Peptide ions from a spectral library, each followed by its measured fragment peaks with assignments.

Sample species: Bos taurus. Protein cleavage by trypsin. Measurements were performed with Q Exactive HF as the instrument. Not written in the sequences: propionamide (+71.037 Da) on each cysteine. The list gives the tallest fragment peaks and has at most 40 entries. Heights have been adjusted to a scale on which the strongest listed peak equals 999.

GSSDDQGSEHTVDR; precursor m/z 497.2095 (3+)
110.071 392 imm H
117.066 698 a2
145.060 695 b2
147.076 246 SS-CO internal
147.113 340
157.060 300 SS-H2O internal
175.072 230 SS internal
175.119 870 y1
212.961 583
214.081 399 b3-H2O
215.139 317
278.294 215
286.554 212
303.575 277
314.163 336 y5²⁺
389.215 350 y3
437.514 282
450.711 413 y8²⁺
466.190 241
490.261 349 y4
505.737 219 y9-H2O²⁺
506.226 999 y9-NH3²⁺
514.748 325
555.238 338
572.251 654 y10²⁺
597.070 207
627.316 539 y5
629.765 329 y11²⁺
630.271 340 y11²⁺ iso1
664.770 325 y12-NH3²⁺
673.283 401 y12²⁺
900.418 530 y8
1166.297 233
1218.923 248
Reliability: 0.99

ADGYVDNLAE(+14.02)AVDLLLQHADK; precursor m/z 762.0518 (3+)
159.092 370
169.133 169
175.119 191
187.071 579 b2
187.144 195
193.097 523
199.180 286
200.140 241 NL-CO internal
201.123 186
215.102 223 VD internal
228.134 194 NL internal
230.076 452 DN internal
244.092 696 b3
303.551 294
329.145 276 VDN internal
333.178 265 y3
335.140 276
343.159 319 DNL internal
361.149 948
379.160 590 a4
407.156 238 b4
414.193 218
470.236 555 y4
598.292 245 y5
711.374 558 y6
717.871 186
718.886 208 y13²⁺
824.454 527 y7
889.970 210 y16²⁺
890.482 292
937.542 393 y8
939.492 258 y17²⁺
995.503 203
1052.574 999 y9
1151.652 639 y10
1152.639 328
1222.666 706 y11
1365.731 636 y12
1436.762 548 y13
1437.742 211
Reliability: 0.90

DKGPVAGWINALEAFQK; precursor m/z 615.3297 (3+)
129.103 548 y1-H2O
130.065 219
130.087 257 y1-NH3
136.076 866
143.118 311 VA-CO internal
147.113 424 y1
155.082 209 GP internal
157.134 308 AL-CO internal
159.092 677 imm W
171.113 427 VA internal
175.119 274
185.128 182 AL internal
211.144 173
228.135 197 IN internal
258.145 177 y2-NH3
275.171 177 y2
294.181 175
299.171 381 INA internal
381.224 360
392.211 194
422.240 263 y3
493.277 355 y4
497.265 172 b5
530.246 183
558.362 536
568.298 239
622.322 604 y5
625.326 412 b7
657.430 763
735.405 587 y6
741.389 218
772.371 299
806.443 358 y7
811.406 567 b8
820.492 999
823.421 181
894.455 187
912.474 305
920.484 677 y8
933.573 239
Reliability: 0.99

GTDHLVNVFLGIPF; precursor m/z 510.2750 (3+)
110.071 144 imm H
120.081 457 imm F
129.102 132
130.087 42
143.117 59
147.113 52
183.476 46
185.164 78
263.139 999 y2
303.577 50
318.182 89 FLG internal
340.171 59
396.712 81
403.274 52
403.697 219
404.204 132
404.713 77
416.324 45
446.248 163
524.242 76 b5
617.486 50
623.315 90 b6
662.412 115
691.210 49
706.356 57
737.352 167 b7
806.394 201
836.423 103 b8
919.482 109
920.473 55
983.499 92 b9
1153.616 135 b11
Reliability: 0.99

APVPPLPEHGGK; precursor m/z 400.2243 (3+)
84.045 147 imm E-H2O
84.081 313 imm K-NH3
86.097 999 imm L/I
110.071 147 imm H
129.102 173 y1-H2O
130.087 116 y1-NH3
136.076 215
141.102 475 a2
147.113 182 y1
169.099 83 b2
169.115 217
169.134 740 PV-CO internal
175.120 99
181.133 84
183.150 119 PL-CO internal
193.097 137
195.114 91 PP internal
197.129 406 PV internal
201.122 81
211.144 118 PL internal
212.965 219
217.641 233
240.172 203 a3
261.156 165 y3
268.166 242 b3
308.196 124 PPL internal
311.652 90
312.659 261 y6²⁺
365.215 183 b4
380.546 85
398.215 312 y4
437.251 279
466.251 308 y9²⁺
522.220 111
527.251 87 y5
622.287 94
624.308 664 y6
650.311 137
701.420 96
941.268 85
Reliability: 0.99